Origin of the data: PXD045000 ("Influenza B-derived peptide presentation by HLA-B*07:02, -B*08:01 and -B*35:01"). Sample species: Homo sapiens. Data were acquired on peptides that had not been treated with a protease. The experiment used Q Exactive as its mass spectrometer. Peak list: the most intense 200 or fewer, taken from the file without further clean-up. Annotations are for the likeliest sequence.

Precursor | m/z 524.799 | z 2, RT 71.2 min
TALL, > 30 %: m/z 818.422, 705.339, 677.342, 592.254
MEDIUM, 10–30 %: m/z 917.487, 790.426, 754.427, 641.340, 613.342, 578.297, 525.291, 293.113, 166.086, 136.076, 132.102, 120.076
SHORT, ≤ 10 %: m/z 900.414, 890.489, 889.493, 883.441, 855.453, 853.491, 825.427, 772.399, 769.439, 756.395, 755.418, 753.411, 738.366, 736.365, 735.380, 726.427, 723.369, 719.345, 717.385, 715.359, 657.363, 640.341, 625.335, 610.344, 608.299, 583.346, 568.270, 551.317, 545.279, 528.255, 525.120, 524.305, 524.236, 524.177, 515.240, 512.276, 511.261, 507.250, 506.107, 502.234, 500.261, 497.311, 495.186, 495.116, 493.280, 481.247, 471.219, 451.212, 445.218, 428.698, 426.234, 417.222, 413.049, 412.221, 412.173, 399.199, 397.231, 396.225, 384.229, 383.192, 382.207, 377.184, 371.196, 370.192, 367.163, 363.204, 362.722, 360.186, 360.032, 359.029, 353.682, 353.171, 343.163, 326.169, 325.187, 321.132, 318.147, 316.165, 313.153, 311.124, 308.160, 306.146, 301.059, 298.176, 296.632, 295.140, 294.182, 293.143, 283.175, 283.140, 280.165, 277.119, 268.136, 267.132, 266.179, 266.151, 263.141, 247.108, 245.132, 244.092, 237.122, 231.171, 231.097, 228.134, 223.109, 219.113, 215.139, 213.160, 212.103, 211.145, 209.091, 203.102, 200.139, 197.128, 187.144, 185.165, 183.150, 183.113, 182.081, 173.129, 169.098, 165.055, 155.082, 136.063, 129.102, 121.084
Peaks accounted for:
mz,ion
132.102,y_1
231.171,y_2
209.091,b_2
308.160,b_3
445.218,b_4
592.254,b_5
296.632,b_5^2
705.339,b_6
353.171,b_6^2
818.422,b_7
917.487,b_8
213.160,y_2-18
528.255,b_5-64
641.340,b_6-64
754.427,b_7-64
853.491,b_8-64
280.165,a_3
417.222,a_4
677.342,a_6
790.426,a_7
889.493,a_8
890.489,a_8 M+1
Putative peptide: (pyro)-QPVHM(ox)ILVL, 99%
Chemical formula: C49H81N11O12S
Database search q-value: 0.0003
Taxon: Homo sapiens
Neutral mass: 1047.583 Da
Residues the ladder does not order: Q1-P2